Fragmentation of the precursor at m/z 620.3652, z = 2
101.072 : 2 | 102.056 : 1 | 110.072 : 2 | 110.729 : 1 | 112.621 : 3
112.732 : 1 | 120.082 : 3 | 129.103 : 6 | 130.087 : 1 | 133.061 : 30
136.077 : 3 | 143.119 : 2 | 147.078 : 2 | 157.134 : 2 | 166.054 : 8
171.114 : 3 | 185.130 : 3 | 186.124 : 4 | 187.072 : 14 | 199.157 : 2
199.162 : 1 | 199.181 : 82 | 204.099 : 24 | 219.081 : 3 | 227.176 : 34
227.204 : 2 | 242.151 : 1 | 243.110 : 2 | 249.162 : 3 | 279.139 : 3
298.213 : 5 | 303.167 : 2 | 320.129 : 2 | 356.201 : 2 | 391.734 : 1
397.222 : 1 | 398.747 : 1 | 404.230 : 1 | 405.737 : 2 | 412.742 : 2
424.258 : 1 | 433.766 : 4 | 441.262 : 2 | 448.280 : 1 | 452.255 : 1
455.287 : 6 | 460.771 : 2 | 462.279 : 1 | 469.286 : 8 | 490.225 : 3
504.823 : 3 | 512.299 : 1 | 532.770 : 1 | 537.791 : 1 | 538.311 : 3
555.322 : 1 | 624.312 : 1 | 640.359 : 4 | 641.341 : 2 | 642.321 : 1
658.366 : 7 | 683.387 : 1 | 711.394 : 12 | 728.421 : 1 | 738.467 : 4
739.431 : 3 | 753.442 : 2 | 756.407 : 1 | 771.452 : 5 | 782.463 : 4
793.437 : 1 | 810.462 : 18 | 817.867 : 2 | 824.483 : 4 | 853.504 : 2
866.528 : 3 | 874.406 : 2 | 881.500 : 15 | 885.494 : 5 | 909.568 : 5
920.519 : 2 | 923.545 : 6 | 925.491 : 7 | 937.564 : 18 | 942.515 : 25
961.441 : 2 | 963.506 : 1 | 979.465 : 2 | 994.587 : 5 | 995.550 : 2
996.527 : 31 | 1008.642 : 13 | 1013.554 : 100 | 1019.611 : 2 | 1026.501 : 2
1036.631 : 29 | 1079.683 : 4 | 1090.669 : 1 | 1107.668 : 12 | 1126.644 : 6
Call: LIAGNLRQAVAN - 0.99
Modifications: none | Calculated mass: 1238.7095 Da | Bonds covered: 11 of 11 | Protein match: Iron-containing alcohol dehydrogenase (GFC01_00315, A0A6N7IMC2) | Protein positions: 226-237 | Cleavage: one end was not made by the enzyme | Order taken from the database: none
Fragment annotation: 101.072 Q immonium; 133.061 y1; 143.119 int(AV-28); 157.134 int(IA-28); 171.114 int(AV); 185.130 int(IA); 187.072 y2-17; 199.181 a2; 204.099 y2; 227.176 b2; 242.151 int(IAG); 243.110 int(AGN); 298.213 b3; 303.167 y3; 433.766 b8(2+); 441.262 int(GNLR); 452.255 b5-17; 460.771 b9-17(2+); 512.299 int(NLRQ); 641.341 y6-17; 658.366 y6; 738.467 b7; 771.452 y7; 866.528 b8; 885.494 y8; 909.568 a9; 925.491 y9-17; 937.564 b9; 942.515 y9; 996.527 y10-17; 1008.642 a10; 1013.554 y10; 1019.611 b10-17; 1036.631 b10; 1107.668 b11; 1126.644 y11

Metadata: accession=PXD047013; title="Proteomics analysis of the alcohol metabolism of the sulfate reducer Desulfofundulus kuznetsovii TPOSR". Sample source (organism): Desulfofundulus sp. TPOSR. Conditions of this sample: strain: TPOSR (DSM 110707); genome: GCF_011393055.1; material: cells; treatment: methanol (20 mM) as electron donor; time: mid-exponential phase. Digestion enzyme: trypsin. Fragmentation by HCD; spectra measured on Orbitrap Exploris 480.